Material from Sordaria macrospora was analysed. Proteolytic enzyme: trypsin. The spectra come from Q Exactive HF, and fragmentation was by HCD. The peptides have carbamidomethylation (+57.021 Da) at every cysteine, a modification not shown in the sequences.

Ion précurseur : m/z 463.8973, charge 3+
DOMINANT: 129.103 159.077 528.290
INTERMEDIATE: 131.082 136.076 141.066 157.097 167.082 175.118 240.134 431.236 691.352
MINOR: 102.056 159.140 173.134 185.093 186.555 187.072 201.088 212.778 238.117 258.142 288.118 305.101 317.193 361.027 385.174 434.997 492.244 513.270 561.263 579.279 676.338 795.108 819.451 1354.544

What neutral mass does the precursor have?
Computed: 1388.670 Da. Method: (m/z − 1.00728) × 3.

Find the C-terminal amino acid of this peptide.
Arginine, R.

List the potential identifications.
1) DAPSAEKYPNAAR, 99%

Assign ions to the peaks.
immonium E at 102.056; immonium Y at 136.076; int(PS-CO) at 157.097; a2 at 159.077; int(PS-H2O) at 167.082; y1 at 175.118; int(PS) at 185.093; b2 at 187.072; int(AE) at 201.088; int(SAE) at 288.118; y3 at 317.193; int(PSAE) at 385.174; y4 at 431.236; int(AEKY) at 492.244; int(PSAEK) at 513.270; y5 at 528.290; y6 at 691.352; y7 at 819.451

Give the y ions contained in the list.
y1, y3, y4, y5, y6 and y7.